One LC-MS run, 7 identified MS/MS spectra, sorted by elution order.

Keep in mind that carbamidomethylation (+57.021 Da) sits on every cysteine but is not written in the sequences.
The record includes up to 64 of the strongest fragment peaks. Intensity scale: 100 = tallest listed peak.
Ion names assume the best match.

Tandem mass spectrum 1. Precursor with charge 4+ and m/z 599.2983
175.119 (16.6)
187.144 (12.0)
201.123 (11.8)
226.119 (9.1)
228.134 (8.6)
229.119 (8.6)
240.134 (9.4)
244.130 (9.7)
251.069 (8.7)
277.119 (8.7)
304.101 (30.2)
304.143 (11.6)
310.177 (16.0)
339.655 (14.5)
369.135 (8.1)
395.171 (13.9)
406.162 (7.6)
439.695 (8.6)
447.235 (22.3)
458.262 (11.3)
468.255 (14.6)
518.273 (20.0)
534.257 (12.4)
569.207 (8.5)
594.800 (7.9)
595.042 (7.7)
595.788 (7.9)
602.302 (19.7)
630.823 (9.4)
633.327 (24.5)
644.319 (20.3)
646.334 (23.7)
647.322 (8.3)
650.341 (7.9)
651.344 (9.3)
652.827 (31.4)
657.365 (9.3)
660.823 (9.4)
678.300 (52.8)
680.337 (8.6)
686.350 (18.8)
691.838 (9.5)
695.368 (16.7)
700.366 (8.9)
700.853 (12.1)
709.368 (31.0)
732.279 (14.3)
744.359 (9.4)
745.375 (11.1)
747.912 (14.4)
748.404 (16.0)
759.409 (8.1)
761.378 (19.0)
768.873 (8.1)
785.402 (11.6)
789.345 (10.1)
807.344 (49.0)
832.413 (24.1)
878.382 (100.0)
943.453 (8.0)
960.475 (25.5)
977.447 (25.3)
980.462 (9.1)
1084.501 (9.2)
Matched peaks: 310.177: y2 +YK, 447.235: y3 +H, 518.273: y4 +A, 678.300: y5 +C, 339.655: y5++, 807.344: y6 +E, 878.382: y7 +A, 439.695: y7++, 977.447: y8 +V, 534.257: b4, 633.327: b5 +V, 761.378: b6 +Q, 832.413: b7 +A, 960.475: b8 +Q, 602.302: b10++ +KD, 652.827: b11++ +T, 709.368: b12++ +L, 395.171: y6-H2O++, 744.359: b6-NH3, 943.453: b8-NH3, 644.319: b11-NH3++, 700.366: b12-H2O++, 700.853: b12-NH3++, 594.800: prec-H2O++++, 595.042: prec-NH3++++, 201.123: int EV-CO, 228.134: int VQ, 229.119: int EV, 244.130: int KD, 277.119: int FE, 369.135: int CAH, 406.162: int FEE, 458.262: int KDTL
Candidate: KFEEVQAQKDTLVAECAHYK (0.99)
Modifications: only the fixed ones | Observed mass: 2393.164 Da

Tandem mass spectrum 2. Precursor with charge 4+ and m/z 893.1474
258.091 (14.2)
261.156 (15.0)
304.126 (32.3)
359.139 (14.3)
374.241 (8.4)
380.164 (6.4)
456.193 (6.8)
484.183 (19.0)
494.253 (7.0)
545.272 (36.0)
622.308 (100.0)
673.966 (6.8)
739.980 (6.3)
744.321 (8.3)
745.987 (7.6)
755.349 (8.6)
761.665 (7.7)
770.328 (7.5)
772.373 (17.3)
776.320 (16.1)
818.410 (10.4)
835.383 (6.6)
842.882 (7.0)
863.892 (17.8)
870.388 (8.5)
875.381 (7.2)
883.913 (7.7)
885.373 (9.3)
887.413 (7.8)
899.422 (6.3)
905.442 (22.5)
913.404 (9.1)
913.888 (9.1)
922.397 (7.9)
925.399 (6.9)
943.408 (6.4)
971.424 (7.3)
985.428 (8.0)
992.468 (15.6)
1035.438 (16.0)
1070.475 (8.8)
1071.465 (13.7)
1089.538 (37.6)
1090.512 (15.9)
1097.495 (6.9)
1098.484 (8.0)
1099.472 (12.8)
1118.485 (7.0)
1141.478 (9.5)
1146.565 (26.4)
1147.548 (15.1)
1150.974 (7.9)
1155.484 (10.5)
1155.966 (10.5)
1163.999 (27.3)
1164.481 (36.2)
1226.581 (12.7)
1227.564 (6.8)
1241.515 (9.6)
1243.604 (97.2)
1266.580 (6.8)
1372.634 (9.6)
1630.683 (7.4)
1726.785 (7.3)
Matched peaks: 261.156: y2 +NK, 374.241: y3 +L, 818.410: y7, 905.442: y8 +S, 992.468: y9 +S, 1089.538: y10 +P, 545.272: y10++, 1146.565: y11 +G, 1243.604: y12 +P, 622.308: y12++, 1372.634: y13 +E, 1726.785: y16 +PPC, 863.892: y16++, 985.428: y26+++, 258.091: b2 +CP, 359.139: b3 +T, 772.373: b7, 1266.580: b12, 922.397: b16++, 1099.472: b19++ +PPC, 1163.999: b20++ +E, 776.320: b20+++, 1226.581: y12-NH3, 755.349: b7-NH3, 913.404: b16-H2O++, 913.888: b16-NH3++, 1155.484: b20-NH3++, 484.183: int PPCE
Candidate: CPTGSIRPPANDKECCPPCEPGPSSGNCLLNK (0.90)
Modifications: only the fixed ones | Protein: CTCK domain-containing protein (pdam_00025149, A0A3M6T8M8) | Observed mass: 3568.560 Da

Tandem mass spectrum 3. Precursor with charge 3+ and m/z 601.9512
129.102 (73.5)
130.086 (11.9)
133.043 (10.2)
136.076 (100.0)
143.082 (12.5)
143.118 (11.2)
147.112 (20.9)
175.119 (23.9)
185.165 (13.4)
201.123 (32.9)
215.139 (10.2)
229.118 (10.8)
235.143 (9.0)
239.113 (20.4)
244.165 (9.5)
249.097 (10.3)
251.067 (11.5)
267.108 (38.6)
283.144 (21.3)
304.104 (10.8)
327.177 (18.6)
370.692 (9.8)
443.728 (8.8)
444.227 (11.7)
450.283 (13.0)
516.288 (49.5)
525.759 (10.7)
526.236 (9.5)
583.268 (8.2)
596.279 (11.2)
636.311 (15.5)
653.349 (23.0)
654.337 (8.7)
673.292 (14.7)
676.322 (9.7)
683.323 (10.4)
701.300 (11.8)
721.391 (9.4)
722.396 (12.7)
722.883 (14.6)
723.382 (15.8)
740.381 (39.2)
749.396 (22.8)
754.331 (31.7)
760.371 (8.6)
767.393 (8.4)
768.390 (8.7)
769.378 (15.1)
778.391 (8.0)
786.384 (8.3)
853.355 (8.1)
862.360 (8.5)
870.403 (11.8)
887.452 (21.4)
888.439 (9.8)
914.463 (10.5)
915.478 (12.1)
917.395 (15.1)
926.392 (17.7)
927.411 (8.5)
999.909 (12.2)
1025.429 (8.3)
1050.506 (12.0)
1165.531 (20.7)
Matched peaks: 175.119: y1 +R, 516.288: y5, 653.349: y6 +H, 327.177: y6++, 740.381: y7 +S, 370.692: y7++, 887.452: y8 +F, 444.227: y8++, 1050.506: y9 +Y, 525.759: y9++, 1165.531: y10 +D, 583.268: y10++, 683.323: y12++ +SI, 769.378: y14++ +TA, 267.108: b2 +HE, 526.236: b5 +TAS, 754.331: b7 +ID, 917.395: b8 +Y, 673.292: b12++, 636.311: y6-NH3, 760.371: y14-H2O++, 249.097: b2-H2O, 239.113: a2, 596.279: prec-NH3+++, 201.123: int SI, 229.118: int ID, 136.076: Y immonium
Candidate: HETASIDYFSHGVANR (0.99)
Modifications: none | Observed mass: 1802.832 Da

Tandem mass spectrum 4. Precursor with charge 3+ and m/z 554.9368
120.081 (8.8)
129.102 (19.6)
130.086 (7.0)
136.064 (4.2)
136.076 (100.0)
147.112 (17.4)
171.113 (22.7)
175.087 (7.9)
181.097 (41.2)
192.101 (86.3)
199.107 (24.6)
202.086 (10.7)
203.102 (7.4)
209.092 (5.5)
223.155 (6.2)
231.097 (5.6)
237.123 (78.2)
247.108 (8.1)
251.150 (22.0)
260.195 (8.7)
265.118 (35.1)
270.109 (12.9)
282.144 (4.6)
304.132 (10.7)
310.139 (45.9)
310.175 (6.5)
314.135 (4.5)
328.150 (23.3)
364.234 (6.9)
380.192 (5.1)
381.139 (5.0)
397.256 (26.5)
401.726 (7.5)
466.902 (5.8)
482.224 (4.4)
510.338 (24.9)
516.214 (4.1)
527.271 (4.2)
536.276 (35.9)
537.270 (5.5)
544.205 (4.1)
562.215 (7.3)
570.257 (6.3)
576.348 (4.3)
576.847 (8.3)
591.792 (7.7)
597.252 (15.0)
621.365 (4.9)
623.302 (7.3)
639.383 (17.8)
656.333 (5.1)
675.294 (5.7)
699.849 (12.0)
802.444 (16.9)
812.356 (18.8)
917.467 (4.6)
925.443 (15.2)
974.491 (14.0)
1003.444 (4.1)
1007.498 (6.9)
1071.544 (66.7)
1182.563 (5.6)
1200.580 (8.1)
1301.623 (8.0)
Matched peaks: 147.112: y1 +K, 260.195: y2 +I, 397.256: y3 +H, 510.338: y4 +I, 639.383: y5 +E, 802.444: y6 +Y, 401.726: y6++, 917.467: y7 +D, 974.491: y8 +G, 1071.544: y9 +P, 536.276: y9++, 1200.580: y10 +E, 1301.623: y11 +T, 699.849: y12++ +P, 466.902: y12+++, 265.118: b2 +YT, 129.102: y1-H2O, 130.086: y1-NH3, 621.365: y5-H2O, 527.271: y9-H2O++, 591.792: y10-H2O++, 247.108: b2-H2O, 237.123: a2, 171.113: int TP-CO, 181.097: int TP-H2O, 199.107: int TP, 203.102: int TE-CO, 223.155: int IH-CO, 231.097: int TE, 251.150: int IH, 270.109: int PGD, 310.139: int PTE-H2O, 328.150: int PTE, 364.234: int IHI, 380.192: int EIH, 482.224: int PTEPG, 562.215: int PGDYE, 597.252: int PTEPGD, 675.294: int PGDYEI, 136.076: Y immonium
Candidate: YTPTEPGDYEIHIK (0.99)
Modifications: none | Observed mass: 1661.789 Da

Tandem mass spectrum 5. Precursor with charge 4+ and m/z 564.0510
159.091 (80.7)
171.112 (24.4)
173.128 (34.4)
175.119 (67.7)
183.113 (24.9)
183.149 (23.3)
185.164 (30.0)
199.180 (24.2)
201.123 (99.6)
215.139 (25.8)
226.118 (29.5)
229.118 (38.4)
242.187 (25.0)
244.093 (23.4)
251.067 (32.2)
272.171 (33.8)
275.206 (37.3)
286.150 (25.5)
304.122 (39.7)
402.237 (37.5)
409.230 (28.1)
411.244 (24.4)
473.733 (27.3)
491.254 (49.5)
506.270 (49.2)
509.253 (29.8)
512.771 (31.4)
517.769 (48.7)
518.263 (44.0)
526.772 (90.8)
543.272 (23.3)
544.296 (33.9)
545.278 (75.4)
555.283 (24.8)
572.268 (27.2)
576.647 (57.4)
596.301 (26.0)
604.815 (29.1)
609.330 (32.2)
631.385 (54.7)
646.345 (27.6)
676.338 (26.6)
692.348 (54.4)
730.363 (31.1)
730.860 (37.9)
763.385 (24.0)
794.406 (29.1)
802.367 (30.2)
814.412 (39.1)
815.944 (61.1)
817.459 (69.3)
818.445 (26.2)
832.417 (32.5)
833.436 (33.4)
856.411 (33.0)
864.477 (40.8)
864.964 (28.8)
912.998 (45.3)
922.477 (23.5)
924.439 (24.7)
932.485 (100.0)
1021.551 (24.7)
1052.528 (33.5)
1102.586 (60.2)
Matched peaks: 275.206: y2 +KK, 631.385: y5 +NEL, 817.459: y6 +W, 409.230: y6++, 932.485: y7 +D, 1102.586: y9 +GL, 491.254: b9++, 1052.528: b10 +A, 526.772: b10++, 604.815: b12++ +VG, 517.769: b10-H2O++, 518.263: b10-NH3++, 596.301: b12-NH3++, 924.439: b17-H2O++, 159.091: W immonium
Candidate: KVTIHGEESAVGLDWNELKK (0.90)
Modifications: none | Observed mass: 2252.175 Da

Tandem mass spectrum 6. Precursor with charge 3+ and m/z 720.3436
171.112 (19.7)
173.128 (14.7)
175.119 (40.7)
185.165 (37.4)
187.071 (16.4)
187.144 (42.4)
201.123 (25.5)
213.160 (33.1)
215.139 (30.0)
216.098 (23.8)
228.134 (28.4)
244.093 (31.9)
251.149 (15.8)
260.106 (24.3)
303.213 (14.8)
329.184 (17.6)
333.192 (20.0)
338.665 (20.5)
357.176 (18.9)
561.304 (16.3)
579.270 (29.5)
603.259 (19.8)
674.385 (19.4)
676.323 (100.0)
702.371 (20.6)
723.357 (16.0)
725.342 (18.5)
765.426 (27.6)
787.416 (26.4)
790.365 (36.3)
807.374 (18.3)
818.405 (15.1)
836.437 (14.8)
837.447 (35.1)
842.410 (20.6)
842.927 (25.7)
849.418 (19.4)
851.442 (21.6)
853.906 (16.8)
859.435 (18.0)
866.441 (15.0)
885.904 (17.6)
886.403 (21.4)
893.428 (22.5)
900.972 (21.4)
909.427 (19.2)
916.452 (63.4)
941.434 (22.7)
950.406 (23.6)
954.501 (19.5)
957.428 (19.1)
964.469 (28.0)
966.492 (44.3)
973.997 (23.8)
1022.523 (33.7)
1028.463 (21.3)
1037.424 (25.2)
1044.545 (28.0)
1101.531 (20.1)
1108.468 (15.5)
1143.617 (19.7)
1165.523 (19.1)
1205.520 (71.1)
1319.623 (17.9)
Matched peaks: 175.119: y1 +R, 579.270: y4 +PCF, 676.323: y5 +P, 338.665: y5++, 790.365: y6 +N, 1037.424: y8 +SC, 1108.468: y9 +A, 1205.520: y10 +P, 603.259: y10++, 215.139: b2 +TL, 954.501: b9, 866.441: b8-NH3, 187.144: a2
Candidate: TLQAQLNNAPASCNPPCFR (0.99)
Modifications: only the fixed ones | Observed mass: 2158.009 Da
Likely co-fragmented peptide: LGGEVQTTEVVKGPEGSGVWK, charge 3, m/z 719.71; its peaks: 171.112: b2, 228.134: b3, 333.192: y2, 357.176: b4, 859.435: y8, 916.452: y9, 1044.545: y10, 1143.617: y11

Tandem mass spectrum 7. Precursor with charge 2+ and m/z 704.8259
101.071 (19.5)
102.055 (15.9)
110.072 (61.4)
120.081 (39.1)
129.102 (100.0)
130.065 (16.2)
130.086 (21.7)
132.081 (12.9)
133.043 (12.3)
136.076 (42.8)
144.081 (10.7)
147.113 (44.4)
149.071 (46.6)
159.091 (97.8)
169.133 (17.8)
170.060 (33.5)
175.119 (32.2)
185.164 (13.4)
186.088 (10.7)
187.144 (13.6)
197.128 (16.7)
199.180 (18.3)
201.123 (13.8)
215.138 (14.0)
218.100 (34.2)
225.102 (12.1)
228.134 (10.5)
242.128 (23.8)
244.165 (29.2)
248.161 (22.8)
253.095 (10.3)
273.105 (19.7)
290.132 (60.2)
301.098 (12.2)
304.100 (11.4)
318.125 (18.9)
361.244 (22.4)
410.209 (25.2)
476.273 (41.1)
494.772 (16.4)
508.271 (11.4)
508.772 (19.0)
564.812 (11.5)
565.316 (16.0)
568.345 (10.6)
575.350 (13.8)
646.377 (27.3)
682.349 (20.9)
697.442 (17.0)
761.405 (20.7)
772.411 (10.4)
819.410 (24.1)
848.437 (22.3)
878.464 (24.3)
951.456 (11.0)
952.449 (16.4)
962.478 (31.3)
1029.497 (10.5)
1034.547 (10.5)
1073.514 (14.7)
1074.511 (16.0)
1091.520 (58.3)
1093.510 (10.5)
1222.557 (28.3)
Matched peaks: 147.113: y1 +K, 248.161: y2 +T, 361.244: y3 +L, 476.273: y4 +D, 646.377: y6 +AV, 761.405: y7 +D, 848.437: y8 +S, 962.478: y9 +N, 1091.520: y10 +E, 1222.557: y11 +M, 318.125: b2 +WM, 129.102: y1-H2O, 130.086: y1-NH3, 1073.514: y10-H2O, 290.132: a2, 102.055: E immonium, 159.091: W immonium, 1074.511: y10-H2O isotope
Candidate: WMENSDAVDLTK (0.99)
Modifications: none | Observed mass: 1407.637 Da

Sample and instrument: The sample was obtained from Pocillopora acuta. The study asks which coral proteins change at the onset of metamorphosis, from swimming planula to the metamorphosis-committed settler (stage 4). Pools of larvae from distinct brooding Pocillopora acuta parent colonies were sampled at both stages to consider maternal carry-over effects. The proteins were cleaved with trypsin. Precursors were fragmented using HCD; instrument: Q Exactive HF.